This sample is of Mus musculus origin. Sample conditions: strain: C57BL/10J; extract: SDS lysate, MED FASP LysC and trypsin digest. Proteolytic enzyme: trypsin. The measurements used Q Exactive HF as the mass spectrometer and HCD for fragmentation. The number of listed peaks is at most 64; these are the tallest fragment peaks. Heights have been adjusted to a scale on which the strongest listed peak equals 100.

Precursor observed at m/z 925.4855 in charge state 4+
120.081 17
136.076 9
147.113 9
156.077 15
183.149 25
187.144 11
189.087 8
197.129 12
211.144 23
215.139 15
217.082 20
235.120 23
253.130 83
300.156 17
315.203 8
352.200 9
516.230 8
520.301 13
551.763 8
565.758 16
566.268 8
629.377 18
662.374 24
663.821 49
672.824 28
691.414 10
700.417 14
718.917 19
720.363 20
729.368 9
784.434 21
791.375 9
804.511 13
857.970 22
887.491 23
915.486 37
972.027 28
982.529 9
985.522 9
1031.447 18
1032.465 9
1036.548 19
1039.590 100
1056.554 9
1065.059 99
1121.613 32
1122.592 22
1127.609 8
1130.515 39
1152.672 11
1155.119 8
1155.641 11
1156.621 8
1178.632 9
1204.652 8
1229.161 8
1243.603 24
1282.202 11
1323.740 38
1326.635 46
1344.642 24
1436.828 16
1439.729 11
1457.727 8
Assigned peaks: 120.081 immonium F; 136.076 immonium Y; 147.113 y1; 183.149 LP-CO internal; 187.144 IT-CO internal; 189.087 a2; 197.129 IT-H2O internal; 211.144 LP internal; 215.139 IT internal; 217.082 b2; 300.156 LGE internal; 315.203 y3; 516.230 b9^2; 520.301 y10^2; 565.758 b10^2; 629.377 y6; 662.374 y13^2; 663.821 b12-H2O^2; 672.824 b12^2; 700.417 y7; 718.917 y14^2; 720.363 b13-H2O^2; 729.368 b13^2; 784.434 y15^2; 857.970 y16^2; 915.486 y17^2; 972.027 y18^2; 1031.447 b9; 1036.548 y19^2; 1039.590 y10; 1056.554 y20-NH3^2; 1065.059 y20^2; 1121.613 y21^2; 1130.515 b10; 1152.672 y11; 1243.603 b11; 1323.740 y13; 1326.635 b12-H2O; 1344.642 b12; 1436.828 y14; 1439.729 b13-H2O; 1457.727 b13
Interpretation: SELNAYSHEVITILGEIDFMLGNLPELASARPAK
How sure: firm
Chemical formula: C165H264N42O52S
Theoretical neutral mass: 3697.9025 Da
Bond coverage: 20 of 33
Order not fixed by the main ion series: S1-E2, L3-E9, G22-N23, P25-L27, S29-R31, P32-A33